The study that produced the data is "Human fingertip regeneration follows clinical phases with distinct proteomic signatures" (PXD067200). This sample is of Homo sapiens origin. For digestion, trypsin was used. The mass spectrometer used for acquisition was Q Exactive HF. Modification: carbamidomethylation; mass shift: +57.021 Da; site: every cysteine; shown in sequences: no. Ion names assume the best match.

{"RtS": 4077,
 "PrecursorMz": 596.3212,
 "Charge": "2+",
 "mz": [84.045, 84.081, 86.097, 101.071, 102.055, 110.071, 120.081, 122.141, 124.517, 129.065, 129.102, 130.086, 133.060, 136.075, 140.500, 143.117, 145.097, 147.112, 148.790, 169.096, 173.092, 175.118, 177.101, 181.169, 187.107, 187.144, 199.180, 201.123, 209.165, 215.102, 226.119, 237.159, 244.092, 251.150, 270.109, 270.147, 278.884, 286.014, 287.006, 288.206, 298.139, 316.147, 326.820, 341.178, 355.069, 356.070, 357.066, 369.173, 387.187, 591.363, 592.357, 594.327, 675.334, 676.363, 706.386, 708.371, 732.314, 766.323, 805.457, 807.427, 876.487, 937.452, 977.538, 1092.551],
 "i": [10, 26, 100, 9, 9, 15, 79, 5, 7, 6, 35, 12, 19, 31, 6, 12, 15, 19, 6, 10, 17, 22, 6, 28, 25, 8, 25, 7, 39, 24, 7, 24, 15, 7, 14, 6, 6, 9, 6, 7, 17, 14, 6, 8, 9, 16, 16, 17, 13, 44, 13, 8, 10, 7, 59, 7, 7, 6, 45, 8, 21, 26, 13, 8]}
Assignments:
175.118 y1
288.206 y2
591.363 y5
706.386 y6
805.457 y7
876.487 y8
977.538 y9
1092.551 y10
215.102 b2
316.147 b3
387.187 b4
298.139 b3-H2O
369.173 b4-H2O
187.107 a2
145.097 int. TA-CO
173.092 int. TA
86.097 L/I immonium
120.081 F immonium
Ranked matches: {"VDTAVDGVFIR": 0.99}
Modified residues: none
Monoisotopic mass: 1190.6295 Da
Mass error: -1.4 ppm
Bond coverage: 8 of 10
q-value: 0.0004
Species: Homo sapiens
Specificity: one end was not made by the enzyme